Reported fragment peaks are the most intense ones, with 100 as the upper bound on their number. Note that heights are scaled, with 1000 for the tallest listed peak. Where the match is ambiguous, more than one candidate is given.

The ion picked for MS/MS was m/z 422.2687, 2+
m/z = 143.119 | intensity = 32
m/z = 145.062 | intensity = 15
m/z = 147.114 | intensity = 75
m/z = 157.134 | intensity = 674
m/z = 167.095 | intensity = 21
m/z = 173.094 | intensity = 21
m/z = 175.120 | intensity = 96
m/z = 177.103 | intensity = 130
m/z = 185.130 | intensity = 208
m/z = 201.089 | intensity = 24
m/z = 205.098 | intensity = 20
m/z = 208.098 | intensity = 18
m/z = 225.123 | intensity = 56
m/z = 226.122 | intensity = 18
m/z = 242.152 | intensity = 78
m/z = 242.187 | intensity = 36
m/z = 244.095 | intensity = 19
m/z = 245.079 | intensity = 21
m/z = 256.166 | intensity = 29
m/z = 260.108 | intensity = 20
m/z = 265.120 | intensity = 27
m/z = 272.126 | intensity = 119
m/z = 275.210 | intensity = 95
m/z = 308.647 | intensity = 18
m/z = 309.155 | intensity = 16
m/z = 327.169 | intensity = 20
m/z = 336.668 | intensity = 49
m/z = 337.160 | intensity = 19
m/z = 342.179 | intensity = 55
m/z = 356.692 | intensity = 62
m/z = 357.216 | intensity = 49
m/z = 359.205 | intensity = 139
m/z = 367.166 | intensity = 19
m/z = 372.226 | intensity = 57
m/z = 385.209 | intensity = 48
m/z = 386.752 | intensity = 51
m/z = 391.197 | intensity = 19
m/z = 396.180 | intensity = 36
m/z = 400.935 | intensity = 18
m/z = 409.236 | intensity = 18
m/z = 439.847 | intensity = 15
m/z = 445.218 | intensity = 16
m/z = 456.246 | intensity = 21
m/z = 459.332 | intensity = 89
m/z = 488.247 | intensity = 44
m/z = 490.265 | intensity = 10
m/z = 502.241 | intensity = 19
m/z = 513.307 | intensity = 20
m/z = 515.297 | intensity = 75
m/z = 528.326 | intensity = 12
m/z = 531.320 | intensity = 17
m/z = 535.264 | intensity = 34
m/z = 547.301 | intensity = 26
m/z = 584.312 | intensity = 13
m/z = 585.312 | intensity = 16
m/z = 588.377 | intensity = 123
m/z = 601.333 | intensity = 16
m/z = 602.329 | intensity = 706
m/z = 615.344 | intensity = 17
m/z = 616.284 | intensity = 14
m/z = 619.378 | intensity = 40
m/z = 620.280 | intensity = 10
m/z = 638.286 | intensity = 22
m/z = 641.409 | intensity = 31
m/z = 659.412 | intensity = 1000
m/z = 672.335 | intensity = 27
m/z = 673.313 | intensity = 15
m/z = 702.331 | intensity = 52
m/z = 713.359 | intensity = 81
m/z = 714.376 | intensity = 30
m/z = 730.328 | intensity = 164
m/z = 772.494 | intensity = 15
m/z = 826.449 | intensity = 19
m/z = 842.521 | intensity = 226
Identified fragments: 147.114 -> y1 +K, 275.210 -> y2 +K, 459.332 -> y4 +AI, 588.377 -> y5 +E, 659.412 -> y6 +A, 772.494 -> y7 +I, 386.752 -> y7^2+, 185.130 -> b2 +AI, 256.166 -> b3 +A, 385.209 -> b4 +E, 456.246 -> b5 +A, 641.409 -> y6-18, 157.134 -> a2, 357.216 -> a4, 173.094 -> int AE-28, 201.089 -> int AE, 242.187 -> int IK, 272.126 -> int AEA
Possible identities: {"AIAEAIKK": "high, 99%"}
Chemical formula: C38H70N10O11
Matched intensity: 48%
Bond coverage: 7 of 7
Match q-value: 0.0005
Protein: Protein FAM25A (FAM25A, B3EWG3)
Observed mass: 842.523 Da

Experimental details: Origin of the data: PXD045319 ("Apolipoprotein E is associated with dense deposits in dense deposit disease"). The biological source of the sample is Homo sapiens. Sample details: material: laser-microdissected glomeruli (FFPE kidney biopsy); clinical group: C3 glomerulonephritis. The digest was prepared with trypsin.